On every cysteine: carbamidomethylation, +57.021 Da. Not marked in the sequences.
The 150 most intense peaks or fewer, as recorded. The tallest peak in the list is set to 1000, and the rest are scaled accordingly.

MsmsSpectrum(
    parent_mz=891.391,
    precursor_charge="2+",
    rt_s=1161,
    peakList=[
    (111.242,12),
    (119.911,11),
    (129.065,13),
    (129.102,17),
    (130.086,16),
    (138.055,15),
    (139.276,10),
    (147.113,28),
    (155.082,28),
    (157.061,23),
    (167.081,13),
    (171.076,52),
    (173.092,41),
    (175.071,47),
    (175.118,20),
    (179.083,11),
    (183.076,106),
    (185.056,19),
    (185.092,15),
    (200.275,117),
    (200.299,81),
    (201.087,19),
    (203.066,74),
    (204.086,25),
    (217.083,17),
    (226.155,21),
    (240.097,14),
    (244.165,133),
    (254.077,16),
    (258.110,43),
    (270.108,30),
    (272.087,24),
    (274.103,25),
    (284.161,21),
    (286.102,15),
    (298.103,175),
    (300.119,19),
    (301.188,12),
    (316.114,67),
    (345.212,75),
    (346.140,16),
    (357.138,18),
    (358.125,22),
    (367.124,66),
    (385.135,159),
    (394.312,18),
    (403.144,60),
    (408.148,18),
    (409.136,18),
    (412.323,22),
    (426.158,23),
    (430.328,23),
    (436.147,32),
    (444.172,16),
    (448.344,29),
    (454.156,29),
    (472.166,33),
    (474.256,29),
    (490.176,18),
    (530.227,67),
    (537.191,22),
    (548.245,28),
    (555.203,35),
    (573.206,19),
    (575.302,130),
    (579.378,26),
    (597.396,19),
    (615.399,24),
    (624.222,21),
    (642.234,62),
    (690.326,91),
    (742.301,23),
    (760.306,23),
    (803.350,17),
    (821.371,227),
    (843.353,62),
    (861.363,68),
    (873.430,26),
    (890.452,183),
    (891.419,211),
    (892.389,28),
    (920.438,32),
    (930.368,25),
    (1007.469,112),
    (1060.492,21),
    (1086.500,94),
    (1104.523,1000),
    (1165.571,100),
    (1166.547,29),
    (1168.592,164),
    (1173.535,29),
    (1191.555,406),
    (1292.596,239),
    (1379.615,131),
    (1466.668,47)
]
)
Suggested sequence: EADSSTSPSVMDTETPK (prob. 0.99)
Modifications: none; Molecular formula: C71H116N18O33S; Calculated mass: 1780.7673 Da; Matched intensity: 63%; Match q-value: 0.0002; Neutral mass: 1780.767 Da; Residues whose order the peaks leave open: E1-A2
Ion assignments:
ion	m/z
y1-18	129.10
y1-17	130.09
y1	147.11
int. SS-18	157.06
int. SP-18	167.08
a2	173.09
int. SS	175.07
b2-18	183.08
int. DS-18	185.06
int. SP	185.09
b2	201.09
int. DS	203.07
int. DT	217.08
y2-18	226.16
y2	244.17
int. ADS	274.10
int. PSV	284.16
b3-18	298.10
b3	316.11
y3	345.21
int. VMD	346.14
b4-18	385.14
b4	403.14
b5-18	472.17
y4	474.26
b5	490.18
int. PSVMD	530.23
y5	575.30
y6	690.33
y7-18	803.35
y7	821.37
y8	920.44
y9	1007.47
y10-18	1086.50
y10	1104.52
y11-18	1173.54
y11	1191.56
y12	1292.60
y14	1466.67

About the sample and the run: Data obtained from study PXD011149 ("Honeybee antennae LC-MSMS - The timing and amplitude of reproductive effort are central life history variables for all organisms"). The sample comes from Apis mellifera. Digestion of the proteins employed trypsin. The experiment used Q Exactive as its mass spectrometer.